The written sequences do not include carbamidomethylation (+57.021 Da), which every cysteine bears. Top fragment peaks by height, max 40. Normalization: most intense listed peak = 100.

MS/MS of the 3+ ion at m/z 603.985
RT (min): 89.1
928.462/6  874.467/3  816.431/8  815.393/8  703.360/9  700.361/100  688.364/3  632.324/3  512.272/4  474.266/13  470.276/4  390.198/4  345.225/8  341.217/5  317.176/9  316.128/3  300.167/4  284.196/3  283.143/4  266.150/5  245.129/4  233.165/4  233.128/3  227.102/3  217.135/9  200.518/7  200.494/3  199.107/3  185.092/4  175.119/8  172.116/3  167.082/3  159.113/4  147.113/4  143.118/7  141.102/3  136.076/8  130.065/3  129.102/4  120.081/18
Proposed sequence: GLLWEPSVLDPEEGIR
Assignment confidence: high
Chemical formula: C82H128N20O26
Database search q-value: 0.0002
Protein: Citrate synthase (410059, A0A7M7R5Z7)
Protein positions: 77-92
Taxon: Apis mellifera
Order not fixed by the main ion series: G1-L3, E5-V8, P11-E12, G14-I15
Annotation:
- y1, 175.119
- y3, 345.225
- y4, 474.266
- y6, 700.361
- y7, 815.393
- y8, 928.462
- b3, 284.196
- b4, 470.276
- a2, 143.118
- PS-H2O internal, 167.082
- PS internal, 185.092
- EP-CO internal, 199.107
- EP internal, 227.102
- WE internal, 316.128
- PSVLD internal, 512.272

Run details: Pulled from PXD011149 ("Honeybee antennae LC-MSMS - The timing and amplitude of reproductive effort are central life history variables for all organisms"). The sample comes from Apis mellifera. Peptides were produced with trypsin as the protease. Data were collected on Q Exactive.